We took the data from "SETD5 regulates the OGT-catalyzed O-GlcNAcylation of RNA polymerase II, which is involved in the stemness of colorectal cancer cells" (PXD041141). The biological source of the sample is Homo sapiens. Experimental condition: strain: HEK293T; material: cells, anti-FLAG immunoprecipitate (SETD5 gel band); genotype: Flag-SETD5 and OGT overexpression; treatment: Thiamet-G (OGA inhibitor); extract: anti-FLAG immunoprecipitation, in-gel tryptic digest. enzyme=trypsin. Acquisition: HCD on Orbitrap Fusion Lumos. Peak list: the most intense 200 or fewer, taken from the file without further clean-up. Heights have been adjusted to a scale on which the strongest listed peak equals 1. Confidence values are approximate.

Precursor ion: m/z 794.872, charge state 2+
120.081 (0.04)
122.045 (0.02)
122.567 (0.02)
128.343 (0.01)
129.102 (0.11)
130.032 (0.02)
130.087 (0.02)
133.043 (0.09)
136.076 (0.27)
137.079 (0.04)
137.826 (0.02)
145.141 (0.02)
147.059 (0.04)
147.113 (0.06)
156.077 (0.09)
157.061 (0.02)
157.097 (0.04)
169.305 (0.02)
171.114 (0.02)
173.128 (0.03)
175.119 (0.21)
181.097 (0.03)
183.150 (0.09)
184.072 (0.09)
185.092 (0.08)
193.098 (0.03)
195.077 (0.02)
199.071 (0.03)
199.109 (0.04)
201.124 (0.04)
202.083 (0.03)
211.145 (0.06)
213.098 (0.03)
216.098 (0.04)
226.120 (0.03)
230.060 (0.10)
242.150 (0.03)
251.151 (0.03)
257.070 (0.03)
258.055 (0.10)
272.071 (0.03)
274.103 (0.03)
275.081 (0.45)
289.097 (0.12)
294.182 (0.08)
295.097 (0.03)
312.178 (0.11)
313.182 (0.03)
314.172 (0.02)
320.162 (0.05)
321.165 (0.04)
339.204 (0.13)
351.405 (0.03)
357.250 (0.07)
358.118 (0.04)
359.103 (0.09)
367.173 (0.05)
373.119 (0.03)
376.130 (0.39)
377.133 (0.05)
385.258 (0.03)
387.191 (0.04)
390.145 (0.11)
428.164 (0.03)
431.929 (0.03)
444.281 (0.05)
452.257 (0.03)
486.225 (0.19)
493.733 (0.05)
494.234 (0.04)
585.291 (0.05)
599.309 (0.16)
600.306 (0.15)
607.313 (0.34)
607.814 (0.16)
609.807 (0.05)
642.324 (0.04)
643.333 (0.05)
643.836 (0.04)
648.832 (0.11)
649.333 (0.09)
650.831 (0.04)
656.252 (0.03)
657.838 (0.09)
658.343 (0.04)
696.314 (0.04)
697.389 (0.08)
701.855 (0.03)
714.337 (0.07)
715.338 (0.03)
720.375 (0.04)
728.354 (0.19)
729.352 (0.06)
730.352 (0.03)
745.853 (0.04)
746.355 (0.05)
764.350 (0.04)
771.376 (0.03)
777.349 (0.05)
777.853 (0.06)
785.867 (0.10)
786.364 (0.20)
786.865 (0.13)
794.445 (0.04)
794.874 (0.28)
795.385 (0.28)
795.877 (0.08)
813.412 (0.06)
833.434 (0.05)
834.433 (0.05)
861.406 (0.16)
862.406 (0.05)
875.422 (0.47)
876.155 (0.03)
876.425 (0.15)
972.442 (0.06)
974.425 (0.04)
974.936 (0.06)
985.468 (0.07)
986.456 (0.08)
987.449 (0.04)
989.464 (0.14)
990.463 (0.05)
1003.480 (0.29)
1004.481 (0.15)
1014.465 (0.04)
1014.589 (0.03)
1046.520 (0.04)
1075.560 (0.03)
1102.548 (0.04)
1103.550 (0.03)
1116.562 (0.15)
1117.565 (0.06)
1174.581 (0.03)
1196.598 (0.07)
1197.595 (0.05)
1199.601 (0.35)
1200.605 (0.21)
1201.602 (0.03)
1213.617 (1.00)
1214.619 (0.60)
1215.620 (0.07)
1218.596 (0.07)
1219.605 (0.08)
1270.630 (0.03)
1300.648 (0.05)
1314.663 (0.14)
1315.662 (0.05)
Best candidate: C[+57.0215]NTPLQFELC[+71.0371]HR
Certainty: fairly high
Modifications: carbamidomethylation on C1 and propionamide on C10
Elemental formula: C67H105N21O20S2
Monoisotopic mass: 1587.7286 Da
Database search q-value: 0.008
Taxon: Homo sapiens
Fragment ions: 1213.617 y9 | 1214.619 y9 iso1 | 875.422 y6 | 275.081 b2 | 376.130 b3 | 607.313 y9++ | 1003.480 y7 | 794.874 prec++ | 175.119 y1 | 786.364 prec-NH3++ | 486.225 y3 | 728.354 y5 | 607.814 y9++ iso1 | 599.309 y4 | 876.425 y6 iso1 | 1116.562 y8 | 1004.481 y7 iso1 | 1314.663 y10 | 339.204 int PLQ | 786.865 prec-NH3++ iso1 | 648.832 y10-H2O++ | 312.178 y2 | 785.867 prec-H2O++ | 258.055 b2-NH3 | 649.333 y10-H2O++ iso1 | 183.150 int PL-CO | 359.103 b3-NH3 | 133.043 a1 | 657.838 y10++ | 986.456 y7-NH3 | 1215.620 y9 iso2 | 1196.598 y9-NH3 | 985.468 y7-H2O | 729.352 y5 iso1 | 1117.565 y8 iso1 | 211.145 int PL | 1315.662 y10 iso1 | 493.733 y7-NH3++ | 1197.595 y9-NH3 iso1 | 377.133 b3 iso1 | 358.118 b3-H2O | 658.343 y10++ iso1 | 494.234 y7-NH3++ iso1 | 216.098 int NT | 696.314 b6-H2O | 120.081 imm(F) | 199.109 int TP | 181.097 int TP-H2O | 257.070 b2-H2O | 242.150 int LQ | 730.352 y5 iso2 | 313.182 y2 iso1 | 171.114 int TP-CO